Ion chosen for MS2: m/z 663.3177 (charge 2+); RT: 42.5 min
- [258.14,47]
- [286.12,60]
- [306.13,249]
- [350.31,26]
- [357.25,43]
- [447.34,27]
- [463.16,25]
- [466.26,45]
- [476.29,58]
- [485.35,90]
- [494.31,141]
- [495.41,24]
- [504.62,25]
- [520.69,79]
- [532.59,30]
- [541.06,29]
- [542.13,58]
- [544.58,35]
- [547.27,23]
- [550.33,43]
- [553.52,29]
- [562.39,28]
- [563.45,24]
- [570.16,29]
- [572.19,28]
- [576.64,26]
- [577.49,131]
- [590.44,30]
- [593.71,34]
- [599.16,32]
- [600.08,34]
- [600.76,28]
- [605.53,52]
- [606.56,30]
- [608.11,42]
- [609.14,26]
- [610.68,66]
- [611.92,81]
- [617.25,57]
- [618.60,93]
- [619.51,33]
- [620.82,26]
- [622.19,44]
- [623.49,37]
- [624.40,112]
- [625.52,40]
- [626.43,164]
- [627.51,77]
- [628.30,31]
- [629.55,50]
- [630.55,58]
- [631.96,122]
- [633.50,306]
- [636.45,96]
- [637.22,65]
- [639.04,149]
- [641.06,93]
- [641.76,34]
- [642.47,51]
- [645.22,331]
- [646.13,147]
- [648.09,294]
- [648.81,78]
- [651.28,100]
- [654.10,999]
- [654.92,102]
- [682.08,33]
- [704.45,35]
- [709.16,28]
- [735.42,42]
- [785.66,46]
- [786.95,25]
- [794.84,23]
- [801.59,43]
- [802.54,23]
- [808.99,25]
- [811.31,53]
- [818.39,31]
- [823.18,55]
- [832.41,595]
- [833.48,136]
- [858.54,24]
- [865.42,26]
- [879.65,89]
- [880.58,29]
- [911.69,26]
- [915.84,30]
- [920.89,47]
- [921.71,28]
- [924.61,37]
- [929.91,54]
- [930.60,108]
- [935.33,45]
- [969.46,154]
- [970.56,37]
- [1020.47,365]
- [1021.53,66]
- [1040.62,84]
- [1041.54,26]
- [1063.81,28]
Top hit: (cam)-DIAHPINSDMR
ID confidence: toss-up, 60%
Also possible: D(cam)IAHPINSDMR (long shot, 30%); anything else (long shot, 10%)
Protein: Putative septation protein SpoVG (spoVG, A6QEF1)
Protein positions: 59-69
Species: Staphylococcus aureus
Observed mass: 1324.621 Da
Assigned peaks, assuming the first: 306.13 [y2] | 622.19 [y5] | 735.42 [y6] | 832.41 [y7] | 969.46 [y8] | 485.35 [y8 2+] | 1040.62 [y9] | 577.49 [y10 2+] | 286.12 [b2] | 357.25 [b3] | 494.31 [b4] | 704.45 [b6] | 818.39 [b7] | 1020.47 [b9] | 258.14 [a2] | 466.26 [a4] | 654.10 [precursor-H2O 2+] | 495.41 [b4 13C] | 833.48 [y7 13C] | 970.56 [y8 13C] | 1021.53 [b9 13C] | 1041.54 [y9 13C]

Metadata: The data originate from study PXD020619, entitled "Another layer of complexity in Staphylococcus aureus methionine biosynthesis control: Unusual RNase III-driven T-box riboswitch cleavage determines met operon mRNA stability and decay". Organism of origin: Staphylococcus aureus subsp. aureus str. Newman. Glass-bead lysis, TCEP reduction, iodoacetamide alkylation, tryptic in-solution digest, C18 ZipTip desalting; nanoLC (20 cm C18, 180 min acetonitrile gradient) on Orbitrap Elite/Velos Pro, full scan at 60,000 resolution, top-20 CID MS/MS in ion trap. Sample details: strain: Newman; material: cells; medium: chemically defined medium without methionine; treatment: methionine addition after methionine deprivation; dose: 10 mM methionine; time: 60 min after methionine addition; method: Orbitrap Elite, label-free. The digesting enzyme was trypsin. For these spectra the fragmentation method was CID. Fragment masses are of low resolution, good to about 0.5 m/z.